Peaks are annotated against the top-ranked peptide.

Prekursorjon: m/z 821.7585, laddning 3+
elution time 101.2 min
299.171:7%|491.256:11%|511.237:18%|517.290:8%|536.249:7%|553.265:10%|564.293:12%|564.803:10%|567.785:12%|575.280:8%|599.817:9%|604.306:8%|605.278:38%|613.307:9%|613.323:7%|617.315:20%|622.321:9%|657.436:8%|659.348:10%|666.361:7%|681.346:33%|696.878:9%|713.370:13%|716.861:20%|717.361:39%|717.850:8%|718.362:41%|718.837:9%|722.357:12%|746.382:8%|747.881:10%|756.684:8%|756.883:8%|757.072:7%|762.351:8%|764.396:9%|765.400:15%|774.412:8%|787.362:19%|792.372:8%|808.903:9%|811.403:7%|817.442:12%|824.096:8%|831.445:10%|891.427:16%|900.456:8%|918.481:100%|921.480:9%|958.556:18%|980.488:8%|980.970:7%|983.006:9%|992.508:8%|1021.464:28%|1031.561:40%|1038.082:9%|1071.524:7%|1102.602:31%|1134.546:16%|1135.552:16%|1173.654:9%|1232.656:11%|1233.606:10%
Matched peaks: 605.278 [y_5], 718.362 [y_6], 831.445 [y_7], 918.481 [y_8], 1031.561 [y_9], 1102.602 [y_10], 575.280 [b_5], 1021.464 [b_9], 511.237 [b_9^2+], 1134.546 [b_10], 567.785 [b_10^2+], 1233.606 [b_11], 617.315 [b_11^2+], 681.346 [b_12^2+], 716.861 [b_13^2+], 900.456 [y_8-H2O], 764.396 [b_14-H2O^2+], 921.480 [b_17-NH3^2+], 299.171 [int VQA], 1135.552 [b_10 isotope]
Assignment: FSPDKVDTMIVQAISLLDDLDK
Match probability: 90%
Chemical formula: C109H179N25O37S | Monoisotopic mass: 2462.2614 Da | Precursor error: -3.2 ppm | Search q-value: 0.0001 | Observed mass: 2462.254 Da

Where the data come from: Derived from Adineta vaga. The proteins had been digested by trypsin. MS/MS acquired on timsTOF Pro.